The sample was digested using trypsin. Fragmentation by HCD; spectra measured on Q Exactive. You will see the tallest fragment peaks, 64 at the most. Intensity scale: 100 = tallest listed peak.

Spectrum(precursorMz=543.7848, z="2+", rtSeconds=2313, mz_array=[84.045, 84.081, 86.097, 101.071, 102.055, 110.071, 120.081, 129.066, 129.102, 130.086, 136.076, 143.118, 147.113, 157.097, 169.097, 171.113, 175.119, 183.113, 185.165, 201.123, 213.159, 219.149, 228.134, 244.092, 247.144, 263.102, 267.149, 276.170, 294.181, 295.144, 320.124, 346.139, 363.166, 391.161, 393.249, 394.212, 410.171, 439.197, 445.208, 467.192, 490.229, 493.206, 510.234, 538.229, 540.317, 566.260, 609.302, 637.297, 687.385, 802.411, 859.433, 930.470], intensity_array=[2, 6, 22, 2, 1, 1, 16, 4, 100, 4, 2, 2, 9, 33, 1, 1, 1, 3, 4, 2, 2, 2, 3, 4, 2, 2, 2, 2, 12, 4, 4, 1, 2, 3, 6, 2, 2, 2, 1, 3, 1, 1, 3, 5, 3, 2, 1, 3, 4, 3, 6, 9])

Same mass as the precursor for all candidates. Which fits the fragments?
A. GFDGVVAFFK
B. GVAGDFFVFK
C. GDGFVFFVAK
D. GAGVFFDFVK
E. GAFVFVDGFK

GVAGDFFVFK, labeled B.

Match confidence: firm, 99%
Ion assignments:
y1	147.113
y2	294.181
y3	393.249
y4	540.317
y5	687.385
y6	802.411
y7	859.433
y8	930.470
b2	157.097
b3	228.134
y1-NH3	130.086
y2-H2O	276.170
a2	129.102
int. AG-CO	101.071
int. AG	129.066
int. VA-CO	143.118
int. VA	171.113
int. FV-CO	219.149
int. AGD	244.092
int. FV	247.144
int. DF	263.102
int. FF-CO	267.149
int. FF	295.144
int. GDF	320.124
int. AGDF	391.161
int. FFV	394.212
int. DFF	410.171
int. GDFF	467.192
imm K-NH3	84.081
imm F	120.081